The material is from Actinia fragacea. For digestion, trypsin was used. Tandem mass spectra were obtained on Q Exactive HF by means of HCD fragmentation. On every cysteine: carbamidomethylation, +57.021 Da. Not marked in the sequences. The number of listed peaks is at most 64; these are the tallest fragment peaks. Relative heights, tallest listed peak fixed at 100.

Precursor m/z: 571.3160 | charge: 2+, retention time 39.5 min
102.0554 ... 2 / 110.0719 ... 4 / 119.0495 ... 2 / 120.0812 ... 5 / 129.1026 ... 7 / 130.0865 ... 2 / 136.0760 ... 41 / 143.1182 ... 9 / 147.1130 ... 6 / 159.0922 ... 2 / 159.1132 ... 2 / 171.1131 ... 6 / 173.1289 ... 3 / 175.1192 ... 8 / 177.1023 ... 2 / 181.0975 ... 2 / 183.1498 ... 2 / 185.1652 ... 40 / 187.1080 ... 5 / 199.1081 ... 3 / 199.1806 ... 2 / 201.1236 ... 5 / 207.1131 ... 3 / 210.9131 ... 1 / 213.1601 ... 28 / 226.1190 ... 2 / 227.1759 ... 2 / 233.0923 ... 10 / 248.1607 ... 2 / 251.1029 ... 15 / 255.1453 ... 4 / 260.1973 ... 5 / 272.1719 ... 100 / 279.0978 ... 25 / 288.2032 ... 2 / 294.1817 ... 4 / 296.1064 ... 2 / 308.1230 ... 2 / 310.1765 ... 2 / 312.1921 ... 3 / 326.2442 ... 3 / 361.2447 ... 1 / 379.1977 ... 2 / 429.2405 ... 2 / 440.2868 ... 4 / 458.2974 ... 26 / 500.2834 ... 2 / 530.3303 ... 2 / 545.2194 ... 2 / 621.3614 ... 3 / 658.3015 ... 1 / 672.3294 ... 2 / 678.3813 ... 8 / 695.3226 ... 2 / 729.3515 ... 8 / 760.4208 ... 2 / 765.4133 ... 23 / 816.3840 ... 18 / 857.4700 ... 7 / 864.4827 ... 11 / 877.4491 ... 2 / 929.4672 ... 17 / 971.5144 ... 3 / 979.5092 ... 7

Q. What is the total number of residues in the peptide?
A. 11 amino acid residues.

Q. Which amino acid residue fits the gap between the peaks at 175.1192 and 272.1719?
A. The residue mass of proline (P) is 97.0528, which matches the gap of 97.0527.

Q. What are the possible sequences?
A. VILSGGDLDPR, 0.99

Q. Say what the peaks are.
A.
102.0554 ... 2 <unknown> / 110.0719 ... 4 <unknown> / 119.0495 ... 2 <unknown> / 120.0812 ... 5 <unknown> / 129.1026 ... 7 <unknown> / 130.0865 ... 2 <unknown> / 136.0760 ... 41 <unknown> / 143.1182 ... 9 <unknown> / 147.1130 ... 6 <unknown> / 159.0922 ... 2 <unknown> / 159.1132 ... 2 <unknown> / 171.1131 ... 6 <unknown> / 173.1289 ... 3 <int LS-CO> / 175.1192 ... 8 <y1+> / 177.1023 ... 2 <unknown> / 181.0975 ... 2 <unknown> / 183.1498 ... 2 <unknown> / 185.1652 ... 40 <a2+> / 187.1080 ... 5 <unknown> / 199.1081 ... 3 <unknown> / 199.1806 ... 2 <int IL-CO> / 201.1236 ... 5 <int LS> / 207.1131 ... 3 <unknown> / 210.9131 ... 1 <unknown> / 213.1601 ... 28 <b2+> / 226.1190 ... 2 <unknown> / 227.1759 ... 2 <int IL> / 233.0923 ... 10 <unknown> / 248.1607 ... 2 <unknown> / 251.1029 ... 15 <unknown> / 255.1453 ... 4 <y2-NH3+> / 260.1973 ... 5 <unknown> / 272.1719 ... 100 <y2+> / 279.0978 ... 25 <unknown> / 288.2032 ... 2 <unknown> / 294.1817 ... 4 <unknown> / 296.1064 ... 2 <unknown> / 308.1230 ... 2 <unknown> / 310.1765 ... 2 <unknown> / 312.1921 ... 3 <unknown> / 326.2442 ... 3 <b3+> / 361.2447 ... 1 <unknown> / 379.1977 ... 2 <unknown> / 429.2405 ... 2 <unknown> / 440.2868 ... 4 <unknown> / 458.2974 ... 26 <unknown> / 500.2834 ... 2 <y4+> / 530.3303 ... 2 <unknown> / 545.2194 ... 2 <unknown> / 621.3614 ... 3 <unknown> / 658.3015 ... 1 <unknown> / 672.3294 ... 2 <y6+> / 678.3813 ... 8 <unknown> / 695.3226 ... 2 <unknown> / 729.3515 ... 8 <y7+> / 760.4208 ... 2 <unknown> / 765.4133 ... 23 <unknown> / 816.3840 ... 18 <y8+> / 857.4700 ... 7 <unknown> / 864.4827 ... 11 <unknown> / 877.4491 ... 2 <unknown> / 929.4672 ... 17 <y9+> / 971.5144 ... 3 <unknown> / 979.5092 ... 7 <unknown>

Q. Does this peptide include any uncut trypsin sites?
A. Zero.

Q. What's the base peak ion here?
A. m/z 272.1719 is assigned as y2+, that is, the last 2 residues (PR), charge 1+.